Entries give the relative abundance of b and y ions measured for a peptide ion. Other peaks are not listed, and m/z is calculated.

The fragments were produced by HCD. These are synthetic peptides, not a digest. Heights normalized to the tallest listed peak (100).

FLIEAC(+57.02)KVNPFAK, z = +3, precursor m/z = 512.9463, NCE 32
147.113	16	y1+
218.150	20	y2+
261.160	46	b2+
365.218	5	y3+
374.244	3	b3+
402.242	3	y7++
462.271	31	y4+
482.258	19	y8++
517.776	48	y9++
576.314	21	y5+
582.298	60	y10++
638.840	100	y11++
675.382	26	y6+
695.382	22	y12++
803.477	21	y7+
963.508	15	y8+
1034.545	26	y9+
1163.588	9	y10+

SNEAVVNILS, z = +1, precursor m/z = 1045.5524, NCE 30
202.082	27	b2+
331.125	53	b3+
402.162	100	b4+
501.230	99	b5+
600.299	30	b6+
714.342	32	b7+
827.426	46	b8+

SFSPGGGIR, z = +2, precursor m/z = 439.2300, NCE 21
235.108	57	b2+
278.664	65	y6++
322.140	35	b3+
322.180	74	y7++
395.714	1	y8++
402.246	4	y4+
459.267	13	y5+
556.320	100	y6+
643.352	99	y7+

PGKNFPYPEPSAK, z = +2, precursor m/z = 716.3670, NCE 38
147.113	10	y1+
155.081	4	b2+
218.150	15	y2+
283.176	20	b3+
305.182	10	y3+
397.219	19	b4+
402.235	100	y4+
531.277	4	y5+
544.288	17	b5+
628.330	62	y6+
641.341	2	b6+
791.393	12	y7+
804.404	5	b7+
888.446	35	y8+
1030.499	3	b9+
1035.515	9	y9+
1149.557	4	y10+

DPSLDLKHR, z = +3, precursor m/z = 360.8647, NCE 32
156.593	8	y2++
175.119	60	y1+
213.087	8	b2+
220.640	8	y3++
277.182	65	y4++
300.119	6	b3+
312.178	100	y2+
334.696	29	y5++
391.238	12	y6++
413.203	20	b4+
434.754	32	y7++
440.273	60	y3+
483.280	3	y8++
553.357	32	y4+
668.384	57	y5+
781.468	5	y6+
868.500	7	y7+

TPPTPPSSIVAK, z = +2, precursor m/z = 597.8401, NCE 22
147.113	2	y1+
199.108	82	b2+
218.150	3	y2+
296.160	6	b3+
317.218	1	y3+
397.208	30	b4+
399.740	27	y8++
498.790	81	y10++
547.316	92	y11++
701.419	3	y7+
798.472	48	y8+
878.462	1	b9+
899.520	7	y9+
977.530	2	b10+
996.572	100	y10+

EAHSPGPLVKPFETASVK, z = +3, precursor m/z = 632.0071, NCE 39
147.113	98	y1+
246.181	17	y2+
333.213	24	y3+
338.146	71	b3+
338.656	11	b7++
395.198	5	b8++
404.250	19	y4+
425.178	53	b4+
439.735	12	y8++
505.298	25	y5+
579.252	43	b6+
634.341	19	y6+
695.362	18	b13++
781.409	22	y7+
789.389	20	b8+
878.462	100	y8+
888.457	15	b9+
1006.557	24	y9+
1105.625	7	y10+

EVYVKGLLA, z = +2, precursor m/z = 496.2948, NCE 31
203.139	51	y2+
229.118	45	b2+
373.245	6	y4+
382.239	4	y7++
392.182	12	b3+
501.340	100	y5+
600.408	51	y6+
676.366	10	b6+
763.471	85	y7+
789.451	15	b7+

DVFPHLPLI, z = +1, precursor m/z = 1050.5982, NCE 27
342.239	4	y3+
362.171	3	b3+
455.323	5	y4+
459.224	3	b4+
592.382	3	y5+
596.283	54	b5+
689.434	25	y6+
709.367	100	b6+
806.420	2	b7+
836.503	5	y7+
919.504	7	b8+
935.571	2	y8+